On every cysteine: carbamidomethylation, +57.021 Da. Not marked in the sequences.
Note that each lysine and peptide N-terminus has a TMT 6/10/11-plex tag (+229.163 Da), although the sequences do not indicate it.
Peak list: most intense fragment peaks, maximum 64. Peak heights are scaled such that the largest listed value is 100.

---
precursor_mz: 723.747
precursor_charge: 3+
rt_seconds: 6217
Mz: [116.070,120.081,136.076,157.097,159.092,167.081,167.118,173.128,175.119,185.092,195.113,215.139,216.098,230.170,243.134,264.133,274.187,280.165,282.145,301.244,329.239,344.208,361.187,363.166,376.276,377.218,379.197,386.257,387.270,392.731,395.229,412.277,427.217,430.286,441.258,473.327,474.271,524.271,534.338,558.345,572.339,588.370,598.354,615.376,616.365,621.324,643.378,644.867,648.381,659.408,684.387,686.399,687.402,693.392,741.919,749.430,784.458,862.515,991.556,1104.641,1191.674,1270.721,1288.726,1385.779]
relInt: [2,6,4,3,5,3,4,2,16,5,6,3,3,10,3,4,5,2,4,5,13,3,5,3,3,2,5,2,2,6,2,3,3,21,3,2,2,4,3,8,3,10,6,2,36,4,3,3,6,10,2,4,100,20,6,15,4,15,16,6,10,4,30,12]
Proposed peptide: VTWAPPPSIELTNFLVR, probability 99%
Formula: C100[13C]4H162N23[15N]O26 | Calculated monoisotopic mass: 2168.2197 Da | Intensity explained: 89% | Bond coverage: 16 of 16 | Neutral mass: 2168.219 Da | Residues whose order the peaks leave open: none
Fragment annotation: 687.40 (b4); 616.37 (b3); 1288.73 (y11); 430.29 (b2); 693.39 (y12 2+); 175.12 (y1); 991.56 (y8); 749.43 (y6); 862.52 (y7); 329.24 (b1); 1385.78 (y12); 230.17 (tag ion); 659.41 (a4); 1191.67 (y10); 588.37 (a3); 195.11 (internal PP); 120.08 (imm F); 598.35 (b3-H2O); 648.38 (y5); 741.92 (y13 2+); 1104.64 (y9); 185.09 (internal PS); 301.24 (a1); 159.09 (imm W); 379.20 (internal PPPS); 274.19 (y2); 1270.72 (y11-H2O); 167.12 (internal PP-CO); 282.15 (internal PPS); 264.13 (internal PPS-H2O); 784.46 (b5); 621.32 (internal PPPSIE); 524.27 (internal PPSIE); 644.87 (y11 2+); 534.34 (y4); 215.14 (internal LT); 243.13 (internal IE); 216.10 (internal TN); 412.28 (b2-H2O); 427.22 (internal PSIE); 363.17 (internal TNF); 157.10 (internal PS-CO); 167.08 (internal PS-H2O); 474.27 (internal NFLV); 387.27 (y3); 395.23 (internal PPSI); 684.39 (y12-H2O 2+)

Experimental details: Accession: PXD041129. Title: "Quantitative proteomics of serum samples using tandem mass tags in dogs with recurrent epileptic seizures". Biological source: Canis lupus. The sample: material: serum. The proteins underwent trypsin digestion. The experiment used Q Exactive as its mass spectrometer.